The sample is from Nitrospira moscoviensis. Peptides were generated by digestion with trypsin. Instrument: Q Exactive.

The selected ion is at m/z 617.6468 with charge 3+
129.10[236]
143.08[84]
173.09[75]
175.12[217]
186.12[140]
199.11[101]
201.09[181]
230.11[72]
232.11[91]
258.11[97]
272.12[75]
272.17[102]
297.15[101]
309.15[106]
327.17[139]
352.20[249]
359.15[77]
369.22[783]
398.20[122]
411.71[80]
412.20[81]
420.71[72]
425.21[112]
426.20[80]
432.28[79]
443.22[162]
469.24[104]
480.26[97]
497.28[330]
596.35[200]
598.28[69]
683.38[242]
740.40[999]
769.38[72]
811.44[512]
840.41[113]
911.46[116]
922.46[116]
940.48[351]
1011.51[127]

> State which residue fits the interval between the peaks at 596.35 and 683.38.
Here the gap is 87.03, a match for serine (S) with its residue mass of 87.03.

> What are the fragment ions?
int(AA) 143.08, int(AE-CO) 173.09, y1 175.12, b2 186.12, int(PT) 199.11, int(AE) 201.09, int(TQ) 230.11, int(QE) 258.11, int(AAE) 272.12, y2 272.17, b3-NH3 297.15, int(PTQ-H2O) 309.15, int(PTQ) 327.17, y3-NH3 352.20, y3 369.22, int(PTQA) 398.20, b8-H2O++ 411.71, b8-NH3++ 412.20, b8++ 420.71, b4-H2O 425.21, b4-NH3 426.20, b4 443.22, int(PTQAA) 469.24, y4-NH3 480.26, y4 497.28, y5 596.35, int(PTQAAE) 598.28, y6 683.38, y7 740.40, b7 769.38, y8 811.44, b8 840.41, b9 911.46, y9-H2O 922.46, y9 940.48, y10 1011.51

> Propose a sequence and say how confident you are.
GKQEPTQAAEAGSVQPPR, 99%

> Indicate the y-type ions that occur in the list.
y1, y2, y3, y4, y5, y6, y7, y8, y9 and y10.

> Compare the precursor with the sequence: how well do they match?
The expected m/z is 617.6500, making the error -5.2 ppm.

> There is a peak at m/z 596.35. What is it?
m/z 596.35 corresponds to y5, i.e. the last 5 residues (VQPPR), charge 1+.

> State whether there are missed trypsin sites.
The enzyme failed to cut after K2, giving a count of 1.